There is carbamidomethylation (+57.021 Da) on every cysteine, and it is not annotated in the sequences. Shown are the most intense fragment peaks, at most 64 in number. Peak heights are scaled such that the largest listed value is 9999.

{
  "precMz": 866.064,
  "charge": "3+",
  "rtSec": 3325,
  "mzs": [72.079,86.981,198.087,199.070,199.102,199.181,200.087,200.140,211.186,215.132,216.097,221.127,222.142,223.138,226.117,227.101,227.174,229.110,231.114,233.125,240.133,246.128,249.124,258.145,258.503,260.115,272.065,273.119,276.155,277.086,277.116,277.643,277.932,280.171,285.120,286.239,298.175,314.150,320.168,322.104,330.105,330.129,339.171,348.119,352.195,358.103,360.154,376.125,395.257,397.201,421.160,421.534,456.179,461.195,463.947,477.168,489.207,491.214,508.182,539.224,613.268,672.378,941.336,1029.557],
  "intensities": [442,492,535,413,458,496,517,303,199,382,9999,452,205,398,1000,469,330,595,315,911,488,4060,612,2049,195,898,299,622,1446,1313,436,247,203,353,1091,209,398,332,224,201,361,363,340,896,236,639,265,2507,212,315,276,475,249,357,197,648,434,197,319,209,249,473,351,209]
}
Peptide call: SQCIM(ox)EAEFDDKPEDLPSLVEK (confidence 55%) / SQCIMEAEFDDKP(ox)EDLPSLVEK (confidence 5%) / none of these (confidence 40%)
Too few site-determining ions to place the modification firmly.
Measured neutral mass: 2595.170 Da
Interpreted peaks under the best match: {"imm V": 72.079, "b2-18": 198.087, "b2-17": 199.070, "b2": 216.097, "y2-18": 258.145, "y2": 276.155, "internal LPS": 298.175, "internal EAE": 330.129, "internal M(ox)EA": 348.119, "b3": 376.125, "b4": 489.207, "y9": 1029.557}

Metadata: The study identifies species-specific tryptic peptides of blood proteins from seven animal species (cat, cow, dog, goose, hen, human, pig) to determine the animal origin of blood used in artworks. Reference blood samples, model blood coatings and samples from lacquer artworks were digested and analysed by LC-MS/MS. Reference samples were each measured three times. Proteins were proteolysed with trypsin. Instrument = timsTOF HT.